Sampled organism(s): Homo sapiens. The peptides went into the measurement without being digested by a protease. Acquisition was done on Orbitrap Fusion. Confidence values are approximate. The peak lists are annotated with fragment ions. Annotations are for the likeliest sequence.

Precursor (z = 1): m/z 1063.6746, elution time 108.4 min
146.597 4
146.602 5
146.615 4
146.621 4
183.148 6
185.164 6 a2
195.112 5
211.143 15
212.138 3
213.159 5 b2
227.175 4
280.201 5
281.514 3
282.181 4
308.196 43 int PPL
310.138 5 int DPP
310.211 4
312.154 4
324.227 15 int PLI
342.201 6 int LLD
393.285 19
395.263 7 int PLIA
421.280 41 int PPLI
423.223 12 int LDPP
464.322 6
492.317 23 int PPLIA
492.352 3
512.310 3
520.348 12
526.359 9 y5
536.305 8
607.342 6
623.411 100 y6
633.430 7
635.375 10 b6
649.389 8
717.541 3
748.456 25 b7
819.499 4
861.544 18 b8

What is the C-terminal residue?
Leucine or isoleucine (L/I).

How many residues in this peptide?
A total of 10 residues.

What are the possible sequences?
VLLDPPLIAL - confident, 99%

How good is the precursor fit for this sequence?
Theoretical m/z 1063.6762; mass error -1.5 ppm.

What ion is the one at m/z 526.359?
m/z 526.359, ion y5, the last 5 residues (PLIAL), charge 1+.